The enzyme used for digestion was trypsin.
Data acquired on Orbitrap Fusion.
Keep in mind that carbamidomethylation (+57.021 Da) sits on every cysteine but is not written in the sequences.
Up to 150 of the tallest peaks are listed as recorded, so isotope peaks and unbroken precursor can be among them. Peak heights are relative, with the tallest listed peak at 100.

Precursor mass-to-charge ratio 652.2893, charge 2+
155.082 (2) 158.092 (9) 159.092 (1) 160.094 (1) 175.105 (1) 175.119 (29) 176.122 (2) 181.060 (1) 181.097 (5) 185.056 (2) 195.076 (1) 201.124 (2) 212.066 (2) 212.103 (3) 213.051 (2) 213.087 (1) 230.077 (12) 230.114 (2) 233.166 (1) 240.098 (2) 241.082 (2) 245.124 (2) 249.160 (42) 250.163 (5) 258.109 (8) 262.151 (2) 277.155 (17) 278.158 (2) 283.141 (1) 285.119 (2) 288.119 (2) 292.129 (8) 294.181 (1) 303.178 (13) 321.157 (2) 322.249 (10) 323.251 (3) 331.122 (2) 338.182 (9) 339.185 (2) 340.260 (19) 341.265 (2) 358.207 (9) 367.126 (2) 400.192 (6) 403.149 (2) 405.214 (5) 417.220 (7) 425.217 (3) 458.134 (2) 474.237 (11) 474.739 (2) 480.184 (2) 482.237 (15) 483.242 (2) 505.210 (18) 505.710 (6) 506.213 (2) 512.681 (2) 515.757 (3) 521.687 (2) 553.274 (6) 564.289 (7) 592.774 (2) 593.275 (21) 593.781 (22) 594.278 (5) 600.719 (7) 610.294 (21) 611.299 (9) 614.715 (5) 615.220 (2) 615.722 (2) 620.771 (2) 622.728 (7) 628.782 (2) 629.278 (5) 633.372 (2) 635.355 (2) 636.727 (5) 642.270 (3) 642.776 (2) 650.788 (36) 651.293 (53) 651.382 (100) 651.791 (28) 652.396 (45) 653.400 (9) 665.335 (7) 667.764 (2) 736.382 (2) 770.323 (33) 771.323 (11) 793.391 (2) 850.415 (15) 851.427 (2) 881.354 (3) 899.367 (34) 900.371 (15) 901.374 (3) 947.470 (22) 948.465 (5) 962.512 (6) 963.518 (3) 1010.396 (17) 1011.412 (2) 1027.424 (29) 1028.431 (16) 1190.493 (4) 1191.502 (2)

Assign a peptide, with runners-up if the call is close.
LYQECGAGSYR
Match confidence: 99%

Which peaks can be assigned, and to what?
158.092 = y1-17; 175.119 = y1; 176.122 = y1 isotope; 230.114 = internal QE-28; 240.098 = internal QE-18; 249.160 = a2; 250.163 = a2 isotope; 258.109 = internal QE; 277.155 = b2; 278.158 = b2 isotope; 292.129 = internal YQ; 321.157 = y2-17; 338.182 = y2; 339.185 = y2 isotope; 405.214 = b3; 425.217 = y3; 482.237 = y4; 483.242 = y4 isotope; 505.210 = y9-18^2; 505.710 = y9-18^2 isotope; 506.213 = y9-18^2 2nd isotope; 553.274 = y5; 610.294 = y6; 611.299 = y6 isotope; 770.323 = y7; 771.323 = y7 isotope; 881.354 = y8-18; 899.367 = y8; 900.371 = y8 isotope; 901.374 = y8 2nd isotope; 1010.396 = y9-17; 1027.424 = y9; 1028.431 = y9 isotope; 1190.493 = y10; 1191.502 = y10 isotope

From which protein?
Glutamine--fructose-6-phosphate aminotransferase [isomerizing] (glmS, Q5LL87, Ruegeria pomeroyi), residues 138 to 148.

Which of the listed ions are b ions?
b2 and b3.

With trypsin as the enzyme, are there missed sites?
None present.

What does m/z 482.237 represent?
The ion y4 gives the peak at m/z 482.237; it corresponds to the last 4 residues (GSYR), charge 1+.